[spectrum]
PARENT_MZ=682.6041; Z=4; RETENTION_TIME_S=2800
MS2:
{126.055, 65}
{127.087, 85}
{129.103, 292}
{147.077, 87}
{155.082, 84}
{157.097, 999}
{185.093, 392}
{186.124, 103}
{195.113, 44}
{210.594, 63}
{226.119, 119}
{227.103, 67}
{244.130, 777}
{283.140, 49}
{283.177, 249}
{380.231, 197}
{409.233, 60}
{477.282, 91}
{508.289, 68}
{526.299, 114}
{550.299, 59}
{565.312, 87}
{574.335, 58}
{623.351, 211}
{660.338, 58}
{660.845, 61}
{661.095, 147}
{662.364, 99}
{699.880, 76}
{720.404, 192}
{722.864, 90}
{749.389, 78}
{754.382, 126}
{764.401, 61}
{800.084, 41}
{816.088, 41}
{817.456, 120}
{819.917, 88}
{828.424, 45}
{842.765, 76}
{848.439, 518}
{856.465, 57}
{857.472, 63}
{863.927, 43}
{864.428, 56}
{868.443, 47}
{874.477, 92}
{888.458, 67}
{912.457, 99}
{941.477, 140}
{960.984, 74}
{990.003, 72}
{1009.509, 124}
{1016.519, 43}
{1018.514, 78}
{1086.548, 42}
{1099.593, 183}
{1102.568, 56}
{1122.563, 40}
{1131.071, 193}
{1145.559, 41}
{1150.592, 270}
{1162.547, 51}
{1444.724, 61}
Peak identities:
147.08,y(1)
244.13,y(2)
526.30,y(5)
623.35,y(6)
720.40,y(7)
817.46,y(8)
409.23,y(8)^2+
874.48,y(9)
1099.59,y(11)
550.30,y(11)^2+
699.88,y(14)^2+
764.40,y(15)^2+
828.42,y(16)^2+
941.48,y(18)^2+
990.00,y(19)^2+
660.34,y(19)^3+
1018.51,y(20)^2+
1131.07,y(22)^2+
754.38,y(22)^3+
816.09,y(24)^3+
848.44,y(25)^3+
660.85,y(26)^4+
185.09,b(2)
749.39,b(8)
226.12,y(2)-H2O
227.10,y(2)-NH3
819.92,y(16)-NH3^2+
1009.51,y(20)-H2O^2+
1122.56,y(22)-NH3^2+
157.10,a(2)
127.09,internal PG-CO
155.08,internal PG
186.12,internal GK
195.11,internal PP
283.14,internal PQG
283.18,internal PGK
380.23,internal PPGK
477.28,internal PPGKP
508.29,internal PGKPQ
565.31,internal PGKPQG
574.34,internal PPPPGK
661.10,y(26)^4+ 13C
Top hit: SPPGKPQGPPQ[+0.9840]QEGNKPQGPPPPGKPQ - 75% or SPPGKPQGPPQQ[+0.9840]EGNKPQGPPPPGKPQ - 25%
The doubt is over which residue is modified.
Protein: Basic salivary proline-rich protein 4 (PRB4, P10163); Location: 241-267; Organism: Homo sapiens

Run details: The sample analysed here came from Homo sapiens. Sample details: material: stimulated saliva; extract: LysC and trypsin digest; method: nano-LC C18 reversed phase, Q Exactive HF, top12 DDA HCD. Ions fragmented via HCD.